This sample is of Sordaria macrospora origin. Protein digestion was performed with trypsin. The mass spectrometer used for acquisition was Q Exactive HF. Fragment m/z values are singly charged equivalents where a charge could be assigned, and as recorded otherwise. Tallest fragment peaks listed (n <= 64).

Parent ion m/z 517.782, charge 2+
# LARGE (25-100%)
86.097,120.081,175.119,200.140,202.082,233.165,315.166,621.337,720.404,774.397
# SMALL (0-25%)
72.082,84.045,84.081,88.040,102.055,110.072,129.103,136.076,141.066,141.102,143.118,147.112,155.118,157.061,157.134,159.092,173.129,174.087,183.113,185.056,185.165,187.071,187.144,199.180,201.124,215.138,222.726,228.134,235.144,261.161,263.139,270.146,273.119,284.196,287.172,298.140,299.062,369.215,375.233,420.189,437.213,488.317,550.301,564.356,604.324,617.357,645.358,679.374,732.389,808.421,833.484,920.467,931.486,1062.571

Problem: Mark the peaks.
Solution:
y1: 175.119
y3: 437.213
y4: 550.301
y5: 621.337
y6: 720.404
y7: 833.484
b2: 202.082
b3: 315.166
y2-NH3: 273.119
y3-NH3: 420.189
b2-NH3: 185.056
b3-NH3: 298.140
a2: 174.087
a3: 287.172
internal NI-CO: 200.140
internal NI: 228.134
internal LF-CO: 233.165
internal LF: 261.161
internal IVA: 284.196
immonium V: 72.082
immonium L/I: 86.097
immonium D: 88.040
immonium F: 120.081

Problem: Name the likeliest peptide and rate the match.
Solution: SNIVALFDR
ID confidence: good, 90%

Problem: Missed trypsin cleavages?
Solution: There are none.

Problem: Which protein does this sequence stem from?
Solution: Uncharacterized protein (SMACR_05816, A0A8S8ZGC0), residues 573 to 581.

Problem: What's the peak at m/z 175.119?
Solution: m/z 175.119 corresponds to y1, i.e. the last residue (R), charge 1+.

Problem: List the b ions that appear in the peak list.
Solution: b2 and b3.